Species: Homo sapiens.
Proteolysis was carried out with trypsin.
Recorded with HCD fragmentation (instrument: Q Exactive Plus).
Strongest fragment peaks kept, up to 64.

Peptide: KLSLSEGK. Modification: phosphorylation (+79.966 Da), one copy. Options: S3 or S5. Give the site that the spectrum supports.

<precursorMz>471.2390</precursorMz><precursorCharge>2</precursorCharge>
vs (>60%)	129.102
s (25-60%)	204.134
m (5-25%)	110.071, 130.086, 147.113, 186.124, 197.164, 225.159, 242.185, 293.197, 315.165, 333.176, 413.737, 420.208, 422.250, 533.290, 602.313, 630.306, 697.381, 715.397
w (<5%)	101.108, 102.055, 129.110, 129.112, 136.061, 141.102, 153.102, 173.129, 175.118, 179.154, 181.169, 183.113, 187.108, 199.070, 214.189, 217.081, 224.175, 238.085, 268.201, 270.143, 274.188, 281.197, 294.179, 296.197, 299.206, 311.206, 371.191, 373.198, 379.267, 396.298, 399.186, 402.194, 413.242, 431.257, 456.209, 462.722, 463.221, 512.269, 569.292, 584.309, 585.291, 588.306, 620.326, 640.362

Site assignment: S3 (KLS(ph)LSEGK). The signal assigned to y4 at 420.208 and y5 at 533.290 is compatible with S3 and not with S5.

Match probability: 99%
Identified fragments:
m/z 101.108: a1
m/z 102.055: immonium E
m/z 129.102: y1-H2O
m/z 130.086: y1-NH3
m/z 147.113: y1
m/z 186.124: y2-H2O
m/z 187.108: y2-NH3
m/z 199.070: int(SE-H2O)
m/z 204.134: y2
m/z 214.189: a2
m/z 217.081: int(SE)
m/z 224.175: b2-H2O
m/z 225.159: b2-NH3
m/z 242.185: b2
m/z 311.206: b3-H3PO4
m/z 315.165: y3-H2O
m/z 333.176: y3
m/z 402.194: y4-H2O
m/z 420.208: y4
m/z 422.250: precursor-H3PO4(2+)
m/z 462.722: precursor-NH3(2+)
m/z 533.290: y5
m/z 602.313: y6-H3PO4
m/z 640.362: b6-H3PO4
m/z 697.381: b7-H3PO4
m/z 715.397: y7-H3PO4